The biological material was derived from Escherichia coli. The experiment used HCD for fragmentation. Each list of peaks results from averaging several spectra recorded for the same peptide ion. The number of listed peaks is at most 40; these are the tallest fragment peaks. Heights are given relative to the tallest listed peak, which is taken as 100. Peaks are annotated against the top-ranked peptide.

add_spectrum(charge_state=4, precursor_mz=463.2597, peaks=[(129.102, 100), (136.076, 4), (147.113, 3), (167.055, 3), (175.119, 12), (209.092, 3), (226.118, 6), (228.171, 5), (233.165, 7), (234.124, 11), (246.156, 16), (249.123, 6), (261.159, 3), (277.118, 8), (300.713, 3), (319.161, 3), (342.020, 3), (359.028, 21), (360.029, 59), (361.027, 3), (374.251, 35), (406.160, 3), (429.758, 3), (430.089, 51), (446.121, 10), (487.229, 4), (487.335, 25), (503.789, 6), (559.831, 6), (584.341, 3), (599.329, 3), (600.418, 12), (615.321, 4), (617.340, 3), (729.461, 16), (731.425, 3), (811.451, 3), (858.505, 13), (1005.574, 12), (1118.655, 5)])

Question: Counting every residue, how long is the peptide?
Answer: 15 residues long.

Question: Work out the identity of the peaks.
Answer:
* 175.12 = y1 +R
* 246.16 = y2 +A
* 374.25 = y3 +K
* 487.34 = y4 +L
* 600.42 = y5 +L
* 300.71 = y5^2
* 729.46 = y6 +E
* 858.51 = y7 +E
* 429.76 = y7^2
* 1005.57 = y8 +F
* 1118.66 = y9 +L
* 559.83 = y9^2
* 811.45 = y13^2
* 617.34 = parent^3
* 406.16 = internal-FEE

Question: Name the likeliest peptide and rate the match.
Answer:
  VENFNKLFEELLKAR (prob. 99%)

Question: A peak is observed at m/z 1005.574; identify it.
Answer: That's y8 at m/z 1005.574, in other words the last 8 residues (FEELLKAR), charge 1+.